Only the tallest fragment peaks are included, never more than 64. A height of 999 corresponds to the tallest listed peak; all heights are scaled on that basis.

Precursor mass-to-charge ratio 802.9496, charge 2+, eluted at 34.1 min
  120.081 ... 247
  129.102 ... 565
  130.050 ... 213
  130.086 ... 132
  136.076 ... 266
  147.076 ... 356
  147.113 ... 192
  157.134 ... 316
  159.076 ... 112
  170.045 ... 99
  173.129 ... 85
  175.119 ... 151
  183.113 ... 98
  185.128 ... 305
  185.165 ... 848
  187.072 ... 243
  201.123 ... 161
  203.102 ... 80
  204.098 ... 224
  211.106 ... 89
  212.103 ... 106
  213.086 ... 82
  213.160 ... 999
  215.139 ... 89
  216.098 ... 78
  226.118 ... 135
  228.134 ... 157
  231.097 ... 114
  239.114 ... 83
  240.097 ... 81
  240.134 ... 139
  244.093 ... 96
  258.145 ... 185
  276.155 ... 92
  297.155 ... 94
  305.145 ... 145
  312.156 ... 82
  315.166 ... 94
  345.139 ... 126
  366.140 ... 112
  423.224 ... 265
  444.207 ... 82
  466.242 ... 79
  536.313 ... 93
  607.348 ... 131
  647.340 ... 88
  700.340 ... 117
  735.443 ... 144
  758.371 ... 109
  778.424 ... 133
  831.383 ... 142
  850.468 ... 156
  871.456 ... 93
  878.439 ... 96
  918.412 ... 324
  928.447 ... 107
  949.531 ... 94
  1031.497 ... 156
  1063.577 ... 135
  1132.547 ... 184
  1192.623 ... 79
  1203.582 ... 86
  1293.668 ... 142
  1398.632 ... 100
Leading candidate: VLVTENVDKAIFEK [almost certain]
Mods: none
Theoretical neutral mass: 1603.8821 Da
Precursor error: +1.6 ppm
Bond coverage: 12 of 13
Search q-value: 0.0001
Peptide ends: one end was not made by the enzyme
Peak identities:
ion	m/z
y1	147.113
y2	276.155
y3	423.224
y4	536.313
y5	607.348
y6	735.443
y7	850.468
y8	949.531
y9	1063.577
y10	1192.623
y11	1293.668
y11 2+	647.340
b2	213.160
y1-H2O	129.102
y1-NH3	130.086
y2-H2O	258.145
a2	185.165
int. DKA	315.166
int. TEN	345.139
int. VTEN	444.207
imm. F	120.081

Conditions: Conditions of this sample: organism: Alternaria alternata; material: resting conidia. The sample was digested using trypsin. Instrument | Q Exactive.